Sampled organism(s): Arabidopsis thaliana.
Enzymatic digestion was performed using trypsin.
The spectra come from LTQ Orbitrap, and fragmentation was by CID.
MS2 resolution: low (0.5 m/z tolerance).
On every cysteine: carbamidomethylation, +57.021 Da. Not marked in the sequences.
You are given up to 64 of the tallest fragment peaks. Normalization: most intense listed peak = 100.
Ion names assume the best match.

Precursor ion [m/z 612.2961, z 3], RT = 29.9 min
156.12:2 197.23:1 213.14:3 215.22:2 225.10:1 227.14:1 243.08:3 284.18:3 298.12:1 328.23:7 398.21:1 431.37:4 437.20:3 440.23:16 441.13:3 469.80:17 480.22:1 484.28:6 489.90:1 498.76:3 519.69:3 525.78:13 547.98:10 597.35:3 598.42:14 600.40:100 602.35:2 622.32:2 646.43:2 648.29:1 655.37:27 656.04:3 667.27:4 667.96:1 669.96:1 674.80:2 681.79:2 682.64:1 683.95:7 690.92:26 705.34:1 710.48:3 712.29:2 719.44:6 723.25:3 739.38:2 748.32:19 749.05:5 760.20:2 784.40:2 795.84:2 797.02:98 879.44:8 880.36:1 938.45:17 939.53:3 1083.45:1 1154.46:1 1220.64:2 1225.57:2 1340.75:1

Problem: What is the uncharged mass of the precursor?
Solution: The value is 1833.866 Da, the product of (m/z − 1.00728) and 3.

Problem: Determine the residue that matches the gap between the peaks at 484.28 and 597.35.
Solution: The step is 113.07; leucine or isoleucine (L/I) has residue mass 113.08 and matches it.

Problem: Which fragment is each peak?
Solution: y(4) (484.28) | y(5) +L (597.35) | y(8) +PED (938.45) | y(8)++ (469.80) | y(9)++ +R (547.98) | y(10)++ +T (598.42) | y(11)++ +N (655.37) | y(12)++ +A (690.92) | y(13)++ +D (748.32) | y(14)++ +P (797.02) | b(2) +EL (243.08) | y(11)-H2O++ (646.43) | y(14)-H2O+++ (525.78) | b(7)-H2O (723.25) | b(8)-H2O (879.44) | b(8)-H2O++ (440.23) | b(12)-H2O++ (667.27) | b(8)-H2O M+1 (880.36) | y(8) M+1 (939.53)

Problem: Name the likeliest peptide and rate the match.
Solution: ELPDANTRPEDLWAAH
Certainty: 0.99

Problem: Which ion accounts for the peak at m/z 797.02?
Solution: m/z 797.02 is labelled y(14)++, which refers to the last 14 residues (PDANTRPEDLWAAH), charge 2+.